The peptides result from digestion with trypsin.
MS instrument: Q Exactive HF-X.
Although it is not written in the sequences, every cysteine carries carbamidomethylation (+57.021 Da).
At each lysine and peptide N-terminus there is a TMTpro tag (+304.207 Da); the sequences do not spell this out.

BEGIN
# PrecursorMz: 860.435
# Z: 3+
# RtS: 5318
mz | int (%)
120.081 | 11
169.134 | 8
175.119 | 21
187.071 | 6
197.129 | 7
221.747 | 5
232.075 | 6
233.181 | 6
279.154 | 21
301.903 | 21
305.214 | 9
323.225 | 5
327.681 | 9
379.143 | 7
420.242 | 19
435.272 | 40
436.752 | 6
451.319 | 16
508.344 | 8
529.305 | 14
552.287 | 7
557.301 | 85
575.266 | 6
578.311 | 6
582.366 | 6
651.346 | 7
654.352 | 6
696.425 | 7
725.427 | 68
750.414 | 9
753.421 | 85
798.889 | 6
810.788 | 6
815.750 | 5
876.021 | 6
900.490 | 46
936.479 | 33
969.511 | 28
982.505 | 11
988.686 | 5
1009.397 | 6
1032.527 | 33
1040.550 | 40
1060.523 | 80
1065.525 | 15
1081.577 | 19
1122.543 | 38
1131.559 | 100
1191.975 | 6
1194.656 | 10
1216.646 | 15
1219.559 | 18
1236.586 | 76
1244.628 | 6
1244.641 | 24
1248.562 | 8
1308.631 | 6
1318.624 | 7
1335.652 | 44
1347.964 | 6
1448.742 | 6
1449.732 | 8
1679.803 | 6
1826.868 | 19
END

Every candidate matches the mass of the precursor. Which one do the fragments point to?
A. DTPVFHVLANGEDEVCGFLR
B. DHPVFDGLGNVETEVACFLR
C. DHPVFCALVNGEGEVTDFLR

Option C: DHPVFCALVNGEGEVTDFLR. How many b and y ions does each candidate match? 3 for A, 11 for B and 22 for C.

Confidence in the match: 0.99
Explained peaks:
- 175.119: y1
- 435.272: y3
- 651.346: y5
- 750.414: y6
- 936.479: y8
- 1065.525: y9
- 1122.543: y10
- 1236.586: y11
- 1335.652: y12
- 1448.742: y13
- 1679.803: y15
- 1826.868: y16
- 420.242: b1
- 557.301: b2
- 279.154: b2²⁺
- 654.352: b3
- 327.681: b3²⁺
- 753.421: b4
- 900.490: b5
- 1060.523: b6
- 1131.559: b7
- 1244.641: b8
- 1219.559: y11-NH3
- 1318.624: y12-NH3
- 529.305: a2
- 725.427: a4
- 1032.527: a6
- 1216.646: a8
- 169.134: int. PV-CO
- 187.071: int. GE
- 197.129: int. PV
- 232.075: int. CA
- 379.143: int. FCA
- 575.266: int. PVFCA
- 120.081: imm(F)
- 305.214: whole tag